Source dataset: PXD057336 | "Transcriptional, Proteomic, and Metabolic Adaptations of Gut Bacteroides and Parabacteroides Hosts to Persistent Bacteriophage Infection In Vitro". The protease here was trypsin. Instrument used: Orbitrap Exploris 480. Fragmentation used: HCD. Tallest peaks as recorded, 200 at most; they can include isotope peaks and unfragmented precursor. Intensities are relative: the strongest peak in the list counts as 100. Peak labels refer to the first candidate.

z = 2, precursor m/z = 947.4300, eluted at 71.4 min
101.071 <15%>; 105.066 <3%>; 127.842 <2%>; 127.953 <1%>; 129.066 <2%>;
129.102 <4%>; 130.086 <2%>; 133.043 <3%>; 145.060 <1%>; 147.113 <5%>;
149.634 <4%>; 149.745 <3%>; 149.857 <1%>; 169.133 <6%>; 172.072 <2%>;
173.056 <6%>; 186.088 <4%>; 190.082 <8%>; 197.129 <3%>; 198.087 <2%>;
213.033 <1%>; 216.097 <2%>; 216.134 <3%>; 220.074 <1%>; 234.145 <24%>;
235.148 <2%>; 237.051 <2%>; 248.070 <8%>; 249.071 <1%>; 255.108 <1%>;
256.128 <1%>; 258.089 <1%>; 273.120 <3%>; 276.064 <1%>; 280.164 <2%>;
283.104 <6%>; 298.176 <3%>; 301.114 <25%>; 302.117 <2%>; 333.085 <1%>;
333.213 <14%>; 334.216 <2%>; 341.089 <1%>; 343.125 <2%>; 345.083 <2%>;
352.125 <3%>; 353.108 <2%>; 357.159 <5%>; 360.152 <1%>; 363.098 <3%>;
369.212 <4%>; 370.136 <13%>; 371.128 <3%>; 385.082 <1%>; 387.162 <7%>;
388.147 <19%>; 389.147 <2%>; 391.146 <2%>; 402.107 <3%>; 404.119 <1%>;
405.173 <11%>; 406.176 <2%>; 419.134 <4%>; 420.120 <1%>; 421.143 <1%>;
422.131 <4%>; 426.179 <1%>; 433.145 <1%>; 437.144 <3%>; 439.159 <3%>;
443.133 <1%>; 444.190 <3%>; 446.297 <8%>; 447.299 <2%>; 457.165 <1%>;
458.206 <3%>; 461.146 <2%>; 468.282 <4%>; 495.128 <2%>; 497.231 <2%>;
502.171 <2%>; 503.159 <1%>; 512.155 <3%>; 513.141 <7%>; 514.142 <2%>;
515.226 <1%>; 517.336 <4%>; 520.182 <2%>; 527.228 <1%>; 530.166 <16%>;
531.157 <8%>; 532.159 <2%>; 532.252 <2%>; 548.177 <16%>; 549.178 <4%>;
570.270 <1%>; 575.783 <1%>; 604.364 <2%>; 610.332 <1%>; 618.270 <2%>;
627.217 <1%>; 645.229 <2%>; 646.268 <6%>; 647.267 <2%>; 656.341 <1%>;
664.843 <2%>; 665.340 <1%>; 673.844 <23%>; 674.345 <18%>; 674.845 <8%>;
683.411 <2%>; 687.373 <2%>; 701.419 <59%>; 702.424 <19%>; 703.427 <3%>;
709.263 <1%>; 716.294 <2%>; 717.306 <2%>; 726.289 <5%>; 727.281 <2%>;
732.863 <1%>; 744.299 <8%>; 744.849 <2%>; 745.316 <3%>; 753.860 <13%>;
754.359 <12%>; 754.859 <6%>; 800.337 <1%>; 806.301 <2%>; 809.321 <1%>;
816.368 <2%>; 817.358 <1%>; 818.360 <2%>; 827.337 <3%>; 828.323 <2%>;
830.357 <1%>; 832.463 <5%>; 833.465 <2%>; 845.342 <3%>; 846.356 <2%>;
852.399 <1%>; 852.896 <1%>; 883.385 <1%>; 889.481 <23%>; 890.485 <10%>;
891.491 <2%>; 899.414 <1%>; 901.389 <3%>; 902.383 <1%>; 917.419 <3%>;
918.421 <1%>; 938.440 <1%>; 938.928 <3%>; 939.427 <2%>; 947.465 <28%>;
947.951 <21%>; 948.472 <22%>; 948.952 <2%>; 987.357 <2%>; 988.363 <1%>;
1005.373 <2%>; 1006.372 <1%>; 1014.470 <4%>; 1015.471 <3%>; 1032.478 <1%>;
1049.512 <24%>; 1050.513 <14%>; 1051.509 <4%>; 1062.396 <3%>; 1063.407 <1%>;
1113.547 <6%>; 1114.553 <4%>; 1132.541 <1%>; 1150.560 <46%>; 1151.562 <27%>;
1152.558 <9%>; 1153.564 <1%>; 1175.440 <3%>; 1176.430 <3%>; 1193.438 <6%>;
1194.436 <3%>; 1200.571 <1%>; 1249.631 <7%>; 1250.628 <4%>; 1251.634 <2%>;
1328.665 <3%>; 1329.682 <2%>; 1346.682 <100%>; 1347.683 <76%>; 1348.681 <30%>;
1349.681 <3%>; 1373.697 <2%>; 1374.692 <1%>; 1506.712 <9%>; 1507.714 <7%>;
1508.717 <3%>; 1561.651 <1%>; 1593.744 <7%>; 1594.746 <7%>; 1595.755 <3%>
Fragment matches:
* 147.11 = y1
* 234.15 = y2
* 333.21 = y3
* 446.30 = y4
* 517.34 = y5
* 604.36 = y6
* 701.42 = y7
* 832.46 = y8
* 889.48 = y9
* 1049.51 = y10
* 1150.56 = y11
* 575.78 = y11(2+)
* 1249.63 = y12
* 1346.68 = y13
* 673.84 = y13(2+)
* 1506.71 = y14
* 753.86 = y14(2+)
* 1593.74 = y15
* 173.06 = b2
* 301.11 = b3
* 388.15 = b4
* 548.18 = b5
* 645.23 = b6
* 744.30 = b7
* 845.34 = b8
* 1005.37 = b9
* 1062.40 = b10
* 1193.44 = b11
* 1561.65 = b15
* 129.10 = y1-H2O
* 130.09 = y1-NH3
* 216.13 = y2-H2O
* 683.41 = y7-H2O
* 1032.48 = y10-NH3
* 1132.54 = y11-H2O
* 1328.67 = y13-H2O
* 664.84 = y13-H2O(2+)
* 744.85 = y14-H2O(2+)
* 852.40 = y16-H2O(2+)
* 283.10 = b3-H2O
* 370.14 = b4-H2O
* 530.17 = b5-H2O
* 627.22 = b6-H2O
* 726.29 = b7-H2O
* 827.34 = b8-H2O
* 828.32 = b8-NH3
* 987.36 = b9-H2O
* 145.06 = a2
* 273.12 = a3
* 360.15 = a4
* 520.18 = a5
* 169.13 = internal PV-CO
* 186.09 = internal GQ
* 197.13 = internal PV
* 198.09 = internal QS-H2O
* 216.10 = internal QS
* 220.07 = internal SC[Carbamidomethyl]-CO
* 248.07 = internal SC[Carbamidomethyl]
* 256.13 = internal PSA
* 258.09 = internal C[Carbamidomethyl]P
* 280.16 = internal PVT-H2O
* 298.18 = internal PVT
* 357.16 = internal C[Carbamidomethyl]PV
* 369.21 = internal PSAL
* 444.19 = internal SC[Carbamidomethyl]PV
* 458.21 = internal C[Carbamidomethyl]PVT
* 468.28 = internal PSALV
* 515.23 = internal PVTC[Carbamidomethyl]G
* 646.27 = internal PVTC[Carbamidomethyl]GM
* 101.07 = imm. Q
* 133.04 = imm. C(cam)
* 235.15 = y2+i
* 249.07 = internal SC[Carbamidomethyl]+i
* 302.12 = b3+i
* 334.22 = y3+i
* 389.15 = b4+i
* 447.30 = y4+i
* 549.18 = b5+i
* 647.27 = internal PVTC[Carbamidomethyl]GM+i
* 665.34 = y13-H2O(2+)+i
* 674.35 = y13(2+)+i
* 674.85 = y13(2+)+2i
* 702.42 = y7+i
* 703.43 = y7+2i
* 754.36 = y14(2+)+i
* 754.86 = y14(2+)+2i
* 833.47 = y8+i
* 852.90 = y16-H2O(2+)+i
* 890.49 = y9+i
* 891.49 = y9+2i
* 988.36 = b9-H2O+i
* 1006.37 = b9+i
* 1050.51 = y10+i
* 1051.51 = y10+2i
* 1063.41 = b10+i
* 1151.56 = y11+i
* 1152.56 = y11+2i
* 1153.56 = y11+3i
* 1194.44 = b11+i
* 1250.63 = y12+i
* 1251.63 = y12+2i
* 1347.68 = y13+i
* 1348.68 = y13+2i
* 1349.68 = y13+3i
* 1507.71 = y14+i
* 1508.72 = y14+2i
* 1594.75 = y15+i
* 1595.76 = y15+2i
Rank 1: DGQSC[Carbamidomethyl]PVTC[Carbamidomethyl]GMPSALVSK
Estimated probability: 0.99
Chemical formula: C76H128N22O28S3 | Calculated monoisotopic mass: 1892.8431 Da | Mass error: +1.3 ppm | Matched intensity: 76% | Backbone bonds with an ion: 16 of 17 | Stretches of unproven order: D1-G2